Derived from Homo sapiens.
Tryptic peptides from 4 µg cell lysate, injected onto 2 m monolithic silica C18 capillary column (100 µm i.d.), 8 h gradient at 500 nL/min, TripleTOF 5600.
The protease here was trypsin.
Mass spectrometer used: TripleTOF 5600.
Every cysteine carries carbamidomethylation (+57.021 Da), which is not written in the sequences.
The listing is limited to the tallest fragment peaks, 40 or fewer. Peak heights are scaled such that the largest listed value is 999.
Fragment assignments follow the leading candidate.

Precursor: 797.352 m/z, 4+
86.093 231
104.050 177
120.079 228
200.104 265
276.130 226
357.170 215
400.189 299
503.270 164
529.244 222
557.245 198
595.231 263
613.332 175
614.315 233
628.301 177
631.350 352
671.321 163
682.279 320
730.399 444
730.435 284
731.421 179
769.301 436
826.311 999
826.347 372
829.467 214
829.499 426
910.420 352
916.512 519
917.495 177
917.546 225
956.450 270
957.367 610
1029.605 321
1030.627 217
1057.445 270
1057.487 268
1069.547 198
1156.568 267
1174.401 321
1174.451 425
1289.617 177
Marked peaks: {"595.231": "y4", "682.279": "y5 +S", "769.301": "y6 +S", "826.311": "y7 +G", "957.367": "y8 +M", "1174.401": "y10 +GC", "910.420": "b8", "1057.487": "b9 +F", "529.244": "b9 2+", "1156.568": "b10 +V", "671.321": "b12 2+ +QG", "86.093": "immonium L/I", "104.050": "immonium M", "120.079": "immonium F"}
Top hit: NDLNHSTQFVQGLALCTLGCMGSSEMCR
Certainty: highly likely
Elemental formula: C128H208N40O45S5
Bonds covered: 10 of 27
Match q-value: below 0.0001
Source protein: AP-1 complex subunit gamma-1 (AP1G1, O43747)
Residues: 109-136
Species: Homo sapiens
Measured neutral mass: 3185.379 Da
Order not fixed by the main ion series: N1-Q8, Q11-G12, L13-L18, G19-C20, E25-R28